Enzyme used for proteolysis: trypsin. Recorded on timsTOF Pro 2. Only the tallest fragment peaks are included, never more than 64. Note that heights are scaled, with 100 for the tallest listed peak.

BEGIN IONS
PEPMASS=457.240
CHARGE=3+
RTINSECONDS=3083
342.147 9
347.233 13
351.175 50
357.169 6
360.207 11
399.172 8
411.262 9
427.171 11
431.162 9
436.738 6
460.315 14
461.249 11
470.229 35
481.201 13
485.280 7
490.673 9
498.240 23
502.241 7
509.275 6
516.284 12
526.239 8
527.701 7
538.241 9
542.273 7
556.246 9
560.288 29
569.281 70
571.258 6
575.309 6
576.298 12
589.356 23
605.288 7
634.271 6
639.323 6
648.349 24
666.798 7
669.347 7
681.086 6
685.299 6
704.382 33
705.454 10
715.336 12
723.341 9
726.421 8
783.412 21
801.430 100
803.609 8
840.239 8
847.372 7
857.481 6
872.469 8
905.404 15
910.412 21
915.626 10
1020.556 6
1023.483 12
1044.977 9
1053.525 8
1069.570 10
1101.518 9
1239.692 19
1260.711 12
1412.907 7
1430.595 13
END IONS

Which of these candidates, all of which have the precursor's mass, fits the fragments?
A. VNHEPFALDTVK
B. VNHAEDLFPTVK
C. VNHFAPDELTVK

C, namely VNHFAPDELTVK. Matched b and y ions by option: 3 for A, 3 for B and 12 for C.

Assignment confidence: confident, 99%
What each peak is: {"y3": 347.23, "b3": 351.18, "y8(2+)": 436.74, "y4": 460.32, "b4": 498.24, "b5": 569.28, "y5": 589.36, "y6": 704.38, "y7-H2O": 783.41, "y7": 801.43, "y8": 872.47, "b8": 910.41, "b9": 1023.48}